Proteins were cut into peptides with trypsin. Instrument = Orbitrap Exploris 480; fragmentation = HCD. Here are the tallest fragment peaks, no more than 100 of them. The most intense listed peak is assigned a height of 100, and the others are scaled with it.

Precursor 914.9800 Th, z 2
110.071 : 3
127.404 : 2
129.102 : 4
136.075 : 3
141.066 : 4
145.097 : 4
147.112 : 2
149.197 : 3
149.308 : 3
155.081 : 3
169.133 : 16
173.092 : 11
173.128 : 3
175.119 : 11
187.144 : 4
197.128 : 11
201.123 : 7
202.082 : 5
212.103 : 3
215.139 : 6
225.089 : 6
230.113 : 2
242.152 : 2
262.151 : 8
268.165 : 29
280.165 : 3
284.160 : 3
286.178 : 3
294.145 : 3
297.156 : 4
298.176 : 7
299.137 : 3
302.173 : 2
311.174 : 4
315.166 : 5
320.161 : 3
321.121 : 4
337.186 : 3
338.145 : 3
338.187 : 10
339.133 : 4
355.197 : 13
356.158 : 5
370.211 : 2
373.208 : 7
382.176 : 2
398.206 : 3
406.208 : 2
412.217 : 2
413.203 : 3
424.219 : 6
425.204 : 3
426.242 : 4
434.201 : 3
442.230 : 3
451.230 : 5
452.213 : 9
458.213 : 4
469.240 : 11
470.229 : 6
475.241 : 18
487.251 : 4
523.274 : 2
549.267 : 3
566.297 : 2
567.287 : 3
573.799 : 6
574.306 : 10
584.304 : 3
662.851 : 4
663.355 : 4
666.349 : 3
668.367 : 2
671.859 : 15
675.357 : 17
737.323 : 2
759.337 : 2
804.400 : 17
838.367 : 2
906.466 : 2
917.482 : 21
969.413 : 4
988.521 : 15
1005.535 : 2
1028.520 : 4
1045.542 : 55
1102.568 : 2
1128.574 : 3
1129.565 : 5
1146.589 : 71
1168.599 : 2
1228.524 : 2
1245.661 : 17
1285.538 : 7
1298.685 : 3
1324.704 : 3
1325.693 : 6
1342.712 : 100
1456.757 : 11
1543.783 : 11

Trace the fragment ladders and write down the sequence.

Charge 2+ and m/z 914.9800 put the neutral mass of the precursor at 1827.945 Da.

y fragments, read from the C-terminus, starting with one water and one proton (19.018):
y1 175.119: +156.101 = R
y3 475.241: +300.122 = possibly H + Y, or N + W
y4 574.306: +99.065 = V
y5 675.357: +101.051 = T
y6 804.400: +129.043 = E
y7 917.482: +113.082 = L/I
y8 988.521: +71.039 = A
y9 1045.542: +57.021 = G
y10 1146.589: +101.047 = T
y11 1245.661: +99.072 = V
y12 1342.712: +97.051 = P
y13 1456.757: +114.045 = N
y14 1543.783: +87.026 = S
From the last y ion up to MH+: 285.17 = a gap that this step does not resolve

b series, N-terminal end first, starting from the mass of a proton (1.007):
b2 173.092: +172.085 = possibly A + T
b3 286.178: +113.086 = L/I
b4 373.208: +87.030 = S
b5 487.251: +114.043 = N
b6 584.304: +97.053 = P

These singly charged ions give only part of the sequence: [172.085 Da]LSNPVTGALETV[300.122 Da]R. Mass does not tell L from I, so L stands for either.

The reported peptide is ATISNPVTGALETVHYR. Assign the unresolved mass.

The gap of 172.085 is AT, calculated 172.085.
The gap of 300.122 is HY, calculated 300.122.
Whole peptide: calculated 1827.948 Da, measured 1827.945.

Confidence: 99%
Ions assigned:
110.071,Imm-H
136.075,Imm-Y
145.097,a2
155.081,b2-H2O
169.133,int. PV-CO
173.092,b2
173.128,int. IS-CO
175.119,y1
197.128,int. PV
201.123,int. IS
202.082,int. SN
212.103,int. NP
230.113,int. TGA
242.152,int. GAL
268.165,b3-H2O
280.165,int. PVT-H2O
284.160,int. TIS-H2O
286.178,b3
297.156,int. ISN-H2O
298.176,int. PVT
299.137,int. SNP
302.173,int. TIS
315.166,int. ISN
355.197,b4-H2O
373.208,b4
398.206,int. SNPV
412.217,int. ISNP
458.213,y3-NH3
469.240,b5-H2O
470.229,b5-NH3
475.241,y3
487.251,b5
523.274,y9²⁺
566.297,b6-H2O
573.799,y10²⁺
574.306,y4
584.304,b6
662.851,y12-H2O²⁺
663.355,y12-H2O²⁺ M+1
666.349,b7-NH3
671.859,y12²⁺
675.357,y5
804.400,y6
906.466,precursor-NH3²⁺
917.482,y7
988.521,y8
1028.520,y9-NH3
1045.542,y9
1128.574,y10-H2O
1129.565,y10-NH3
1146.589,y10
1245.661,y11
1324.704,y12-H2O
1325.693,y12-NH3
1342.712,y12
1456.757,y13
1543.783,y14
Further peaks fit a co-eluting peptide: ITESIGC[Carbamidomethyl]VMTGMTADSR, charge 2, m/z 914.91; its peaks: b2 215.139, y2 262.151, y5 549.267, y7 737.323, y8 838.367, y9 969.413, y12 1285.538